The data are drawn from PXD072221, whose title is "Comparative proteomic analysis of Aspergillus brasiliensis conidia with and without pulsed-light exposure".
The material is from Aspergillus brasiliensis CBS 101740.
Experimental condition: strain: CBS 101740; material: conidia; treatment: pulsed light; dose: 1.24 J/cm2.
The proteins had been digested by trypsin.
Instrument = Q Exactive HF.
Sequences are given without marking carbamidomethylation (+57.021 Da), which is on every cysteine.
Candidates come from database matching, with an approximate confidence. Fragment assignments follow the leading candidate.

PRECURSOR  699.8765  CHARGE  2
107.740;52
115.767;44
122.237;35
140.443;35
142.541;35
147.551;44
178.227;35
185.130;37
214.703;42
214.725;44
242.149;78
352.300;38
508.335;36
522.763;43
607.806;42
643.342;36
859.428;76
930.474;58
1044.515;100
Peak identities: {"859.428": "y7+", "930.474": "y8+", "1044.515": "y9+", "522.763": "y9++", "607.806": "y11++", "643.342": "y12++", "185.130": "b2+", "242.149": "b3+"}
Peptide: LAGLNAANENQKR
Confidence: very strong
Other contenders: none close
Mods: none
Formula: C57H99N21O20
Precursor error: +0.7 ppm
Share of listed intensity explained: 52%
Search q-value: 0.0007
Source protein: Dipeptidyl peptidase 3 (ASPBRDRAFT_44409, A0A1L9UIK4)
Organism: Aspergillus brasiliensis
Observed mass: 1397.738 Da
Stretches of unproven order: A7-R13